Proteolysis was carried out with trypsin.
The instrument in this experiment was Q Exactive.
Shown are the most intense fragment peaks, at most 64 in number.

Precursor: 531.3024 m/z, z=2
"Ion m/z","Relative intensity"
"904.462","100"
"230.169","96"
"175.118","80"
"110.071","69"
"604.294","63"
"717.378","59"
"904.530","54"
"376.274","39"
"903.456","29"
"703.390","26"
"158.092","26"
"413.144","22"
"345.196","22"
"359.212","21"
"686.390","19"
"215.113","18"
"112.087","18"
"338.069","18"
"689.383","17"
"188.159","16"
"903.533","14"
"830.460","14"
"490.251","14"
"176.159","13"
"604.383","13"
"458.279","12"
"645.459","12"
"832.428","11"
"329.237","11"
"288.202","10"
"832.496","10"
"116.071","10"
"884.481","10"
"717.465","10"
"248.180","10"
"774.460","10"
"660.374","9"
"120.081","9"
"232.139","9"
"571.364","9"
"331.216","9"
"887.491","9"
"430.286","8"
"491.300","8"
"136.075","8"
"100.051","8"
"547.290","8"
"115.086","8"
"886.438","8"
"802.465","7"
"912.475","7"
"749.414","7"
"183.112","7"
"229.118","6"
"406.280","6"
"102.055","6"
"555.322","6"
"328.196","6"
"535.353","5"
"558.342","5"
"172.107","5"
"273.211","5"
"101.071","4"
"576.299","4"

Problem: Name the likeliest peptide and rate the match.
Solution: [+229.1629]-EMNLLGR
Confidence: 0.99

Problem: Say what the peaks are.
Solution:
- 102.055: Imm-E
- 112.087: Imm-R-NH3
- 158.092: y1-NH3
- 175.118: y1
- 215.113: y2-NH3
- 230.169: cleaved tag
- 232.139: y2
- 328.196: y3-NH3
- 331.216: a1
- 359.212: b1
- 490.251: b2
- 555.322: y5-NH3
- 576.299: a3
- 604.294: b3
- 689.383: a4
- 703.390: y6
- 717.378: b4
- 802.465: a5
- 830.460: b5
- 887.491: b6